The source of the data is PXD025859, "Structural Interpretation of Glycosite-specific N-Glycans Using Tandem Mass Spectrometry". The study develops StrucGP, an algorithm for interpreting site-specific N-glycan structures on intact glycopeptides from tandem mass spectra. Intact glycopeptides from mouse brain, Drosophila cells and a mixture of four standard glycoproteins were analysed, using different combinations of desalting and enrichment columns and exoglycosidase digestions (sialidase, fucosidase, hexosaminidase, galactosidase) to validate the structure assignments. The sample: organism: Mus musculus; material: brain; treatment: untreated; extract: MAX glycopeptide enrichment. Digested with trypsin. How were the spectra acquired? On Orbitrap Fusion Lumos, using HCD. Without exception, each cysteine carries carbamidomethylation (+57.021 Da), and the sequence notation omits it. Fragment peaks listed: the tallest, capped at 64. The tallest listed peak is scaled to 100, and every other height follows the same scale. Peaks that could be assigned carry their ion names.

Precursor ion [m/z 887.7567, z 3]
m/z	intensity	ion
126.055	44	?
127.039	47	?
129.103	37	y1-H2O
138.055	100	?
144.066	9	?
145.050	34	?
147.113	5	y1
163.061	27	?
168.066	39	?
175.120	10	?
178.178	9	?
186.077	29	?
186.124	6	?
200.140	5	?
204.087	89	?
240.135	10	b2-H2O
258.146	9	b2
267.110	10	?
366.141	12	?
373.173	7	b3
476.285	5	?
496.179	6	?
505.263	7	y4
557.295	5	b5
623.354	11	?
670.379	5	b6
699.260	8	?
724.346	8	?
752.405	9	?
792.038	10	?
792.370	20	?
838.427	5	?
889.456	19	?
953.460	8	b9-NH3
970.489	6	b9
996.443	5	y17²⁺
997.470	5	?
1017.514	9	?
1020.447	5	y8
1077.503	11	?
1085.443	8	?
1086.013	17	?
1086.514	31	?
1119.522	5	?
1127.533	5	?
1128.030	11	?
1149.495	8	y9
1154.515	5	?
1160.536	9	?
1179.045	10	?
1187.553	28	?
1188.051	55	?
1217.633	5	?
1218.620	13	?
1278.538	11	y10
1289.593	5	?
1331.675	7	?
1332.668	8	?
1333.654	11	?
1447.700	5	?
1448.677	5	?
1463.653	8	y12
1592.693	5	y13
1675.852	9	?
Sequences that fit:
- KEDIAINGEVEGKEEEEQETQEK, probability 90%
Formula: C109H177N29O48
Mass error: +6.8 ppm
Protein: Neurofilament medium polypeptide (Nefm, P08553)
Residues: 729-751
Organism: Mus musculus
Measured neutral mass: 2660.248 Da
Order not shown by the fragments: K1-E2, I4-A5, N7-E9, G12-K13, E16-E19, T20-E22